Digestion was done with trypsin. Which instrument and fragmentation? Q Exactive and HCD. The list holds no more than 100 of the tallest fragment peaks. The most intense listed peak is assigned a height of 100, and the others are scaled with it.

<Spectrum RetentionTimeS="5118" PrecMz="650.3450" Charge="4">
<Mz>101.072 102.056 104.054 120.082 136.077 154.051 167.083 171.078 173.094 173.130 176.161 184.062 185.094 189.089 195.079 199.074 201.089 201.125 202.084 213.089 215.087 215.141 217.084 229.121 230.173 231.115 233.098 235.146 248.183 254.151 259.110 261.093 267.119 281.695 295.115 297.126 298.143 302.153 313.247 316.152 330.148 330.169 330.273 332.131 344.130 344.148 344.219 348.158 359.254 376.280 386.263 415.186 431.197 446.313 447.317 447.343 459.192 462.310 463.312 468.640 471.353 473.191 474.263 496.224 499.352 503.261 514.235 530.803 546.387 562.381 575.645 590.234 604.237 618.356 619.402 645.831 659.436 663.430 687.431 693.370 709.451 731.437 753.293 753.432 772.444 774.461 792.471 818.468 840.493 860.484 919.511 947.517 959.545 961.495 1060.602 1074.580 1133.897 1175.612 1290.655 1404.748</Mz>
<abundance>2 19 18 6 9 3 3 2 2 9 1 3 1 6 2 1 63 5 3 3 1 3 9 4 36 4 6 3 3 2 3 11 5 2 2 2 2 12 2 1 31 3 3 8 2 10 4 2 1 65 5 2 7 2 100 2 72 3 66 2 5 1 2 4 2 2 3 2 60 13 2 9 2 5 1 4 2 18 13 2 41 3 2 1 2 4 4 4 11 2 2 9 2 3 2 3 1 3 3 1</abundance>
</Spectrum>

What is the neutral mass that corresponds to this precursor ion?
From (m/z − 1.00728) × 4 we get 2597.351 Da.

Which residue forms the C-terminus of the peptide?
It is lysine (K).

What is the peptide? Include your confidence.
SELK(tmt)MEIDDLASNMETVSK(tmt) (prob. 99%)

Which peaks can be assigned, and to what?
102.06 (Imm-E) | 104.05 (Imm-M) | 189.09 (a2) | 199.07 (b2-18) | 217.08 (b2) | 230.17 (tag ion) | 281.70 (y3^2+) | 330.17 (b3) | 344.15 (internal IDD) | 344.22 (b4^2+) | 359.25 (y1-17) | 376.28 (y1) | 415.19 (internal DDLA) | 463.31 (y2) | 473.19 (internal EIDD) | 474.26 (b6^2+) | 530.80 (b7^2+) | 562.38 (y3) | 618.36 (internal K(tmt)ME) | 645.83 (b9^2+) | 659.44 (a4) | 663.43 (y4) | 687.43 (b4) | 693.37 (b10-18^2+) | 731.44 (internal ELK(tmt)M) | 774.46 (y5-18) | 792.47 (y5) | 818.47 (b5) | 947.52 (b6) | 1060.60 (b7) | 1290.66 (b9)